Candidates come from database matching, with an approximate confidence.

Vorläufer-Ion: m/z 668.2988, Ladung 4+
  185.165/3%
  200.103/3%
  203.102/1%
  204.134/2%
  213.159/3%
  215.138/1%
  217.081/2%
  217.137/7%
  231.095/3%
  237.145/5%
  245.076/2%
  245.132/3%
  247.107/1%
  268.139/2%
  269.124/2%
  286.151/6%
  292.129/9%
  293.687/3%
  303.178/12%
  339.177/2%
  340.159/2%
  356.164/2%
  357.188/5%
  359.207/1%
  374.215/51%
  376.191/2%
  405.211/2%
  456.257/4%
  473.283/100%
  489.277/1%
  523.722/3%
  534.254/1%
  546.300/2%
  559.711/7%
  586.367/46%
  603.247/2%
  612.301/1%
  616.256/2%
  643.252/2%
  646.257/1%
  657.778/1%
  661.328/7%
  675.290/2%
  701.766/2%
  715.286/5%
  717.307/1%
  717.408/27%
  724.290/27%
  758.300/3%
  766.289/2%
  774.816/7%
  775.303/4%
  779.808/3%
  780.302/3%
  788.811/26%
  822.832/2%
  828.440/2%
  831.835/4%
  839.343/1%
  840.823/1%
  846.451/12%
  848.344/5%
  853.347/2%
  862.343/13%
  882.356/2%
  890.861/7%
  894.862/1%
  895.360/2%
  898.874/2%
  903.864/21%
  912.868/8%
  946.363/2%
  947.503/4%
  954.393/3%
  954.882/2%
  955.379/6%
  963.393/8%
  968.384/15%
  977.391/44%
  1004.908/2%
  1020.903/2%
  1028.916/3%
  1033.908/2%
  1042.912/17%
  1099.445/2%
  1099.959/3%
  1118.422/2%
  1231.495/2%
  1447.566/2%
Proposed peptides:
1. SGFLEMSNVDLTDEFTEMIVAQR with a calcium ion in place of two protons (+37.947 Da); the site is not settled (90%)
Protein's organism: Bacillus subtilis | Neutral mass: 2669.166 Da
Ions assigned: y4 at 473.283, y3 at 374.215, y5 at 586.367, y6 at 717.408, y2 at 303.178, y7 at 846.451, b3 at 292.129, int(MI-CO) at 217.137, y2-NH3 at 286.151, y3-NH3 at 357.188, y4^2+ at 237.145, y8 at 947.503, y4-NH3 at 456.257, int(IV-CO) at 185.165, int(AQ) at 200.103, int(MI) at 245.132, int(IV) at 213.159, y5^2+ at 293.687, int(DE) at 245.076, b10 at 1118.422, b13 at 1447.566, b11 at 1231.495, b4 at 405.211, y7-H2O at 828.440, int(TD) at 217.081, y10^2+ at 612.301, b5 at 534.254, int(LT) at 215.138, y6^2+ at 359.207

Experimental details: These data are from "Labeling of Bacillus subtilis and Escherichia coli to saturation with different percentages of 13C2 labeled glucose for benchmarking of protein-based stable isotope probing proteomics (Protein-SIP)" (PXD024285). Species listed for the study: Escherichia coli and Bacillus subtilis subsp. subtilis 6051-HGW. The sample: strain: ATCC 6051; material: cells; medium: Bacillus minimal medium with glucose; treatment: glucose-2-13C labeling; dose: 0% 13C2 glucose (natural abundance). The proteins underwent trypsin digestion. The instrument was Q Exactive Plus, and the fragmentation method was HCD.